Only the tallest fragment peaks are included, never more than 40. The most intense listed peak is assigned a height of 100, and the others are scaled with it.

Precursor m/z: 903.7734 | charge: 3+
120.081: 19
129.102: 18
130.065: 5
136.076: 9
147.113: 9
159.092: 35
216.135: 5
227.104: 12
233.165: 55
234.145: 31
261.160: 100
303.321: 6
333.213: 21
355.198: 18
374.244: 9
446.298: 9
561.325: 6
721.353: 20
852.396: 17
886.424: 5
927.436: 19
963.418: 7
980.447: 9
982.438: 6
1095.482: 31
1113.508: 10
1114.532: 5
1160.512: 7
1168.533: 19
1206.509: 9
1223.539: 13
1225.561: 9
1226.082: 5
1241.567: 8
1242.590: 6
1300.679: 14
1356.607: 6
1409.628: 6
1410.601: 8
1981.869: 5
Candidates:
1) IFIPEKPATSSEWQDQMC[Carbamidomethyl]DIVSK [99%]
PTMs: carbamidomethylation on C18 | Backbone bonds with an ion: 14 of 22 | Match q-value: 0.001 | Cleavage: one end was not made by the enzyme
Ions assigned: 147.113 y1; 234.145 y2; 333.213 y3; 446.298 y4; 561.325 y5; 721.353 y6; 852.396 y7; 980.447 y8; 1095.482 y9; 1223.539 y10; 1409.628 y11; 1981.869 y17; 1168.533 y20++; 261.160 b2; 374.244 b3; 1300.679 b12; 129.102 y1-H2O; 216.135 y2-H2O; 1206.509 y10-NH3; 982.438 y17-H2O++; 233.165 a2; 227.104 internal PE; 355.198 internal PEK; 120.081 F immonium; 159.092 W immonium

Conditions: Protease: trypsin. For these spectra the fragmentation method was HCD.